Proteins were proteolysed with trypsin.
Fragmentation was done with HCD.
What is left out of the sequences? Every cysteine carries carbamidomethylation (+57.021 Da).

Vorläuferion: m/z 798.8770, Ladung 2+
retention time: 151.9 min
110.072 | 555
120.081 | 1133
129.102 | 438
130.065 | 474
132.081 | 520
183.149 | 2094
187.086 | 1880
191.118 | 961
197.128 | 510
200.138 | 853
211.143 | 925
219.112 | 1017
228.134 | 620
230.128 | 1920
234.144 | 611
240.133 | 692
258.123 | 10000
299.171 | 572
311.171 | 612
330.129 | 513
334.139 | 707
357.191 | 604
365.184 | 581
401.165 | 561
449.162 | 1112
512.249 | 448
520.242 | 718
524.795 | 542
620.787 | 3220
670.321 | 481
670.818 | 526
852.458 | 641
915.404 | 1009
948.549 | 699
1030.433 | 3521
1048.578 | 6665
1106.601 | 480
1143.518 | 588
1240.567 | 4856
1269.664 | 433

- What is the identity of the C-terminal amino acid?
  K = lysine.

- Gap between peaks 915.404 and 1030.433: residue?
  Gap: 115.029 | Match: asparagine (N) with deamidation | Residue mass: 115.027

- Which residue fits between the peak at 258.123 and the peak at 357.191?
  The match is valine (V): gap 99.068, residue mass 99.068.

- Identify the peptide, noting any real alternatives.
    AWVPIN(+0.98)NCYLMSK (strong, 95%)

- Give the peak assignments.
  129.102 (y1-H2O) | 183.149 (int PI-CO) | 197.128 (int VP) | 211.143 (int PI) | 230.128 (a2) | 234.144 (y2) | 258.123 (b2) | 357.191 (b3) | 365.184 (y3) | 620.787 (y10++) | 670.321 (y11++) | 670.818 (y11++ isotope) | 915.404 (y7) | 1030.433 (y8) | 1143.518 (y9) | 1240.567 (y10)

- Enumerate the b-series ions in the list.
  b2 and b3.

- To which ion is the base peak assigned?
  m/z 258.123 represents b2, namely the first 2 residues (AW), charge 1+.

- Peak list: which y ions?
  y2, y3, y7, y8, y9, y10 and y11.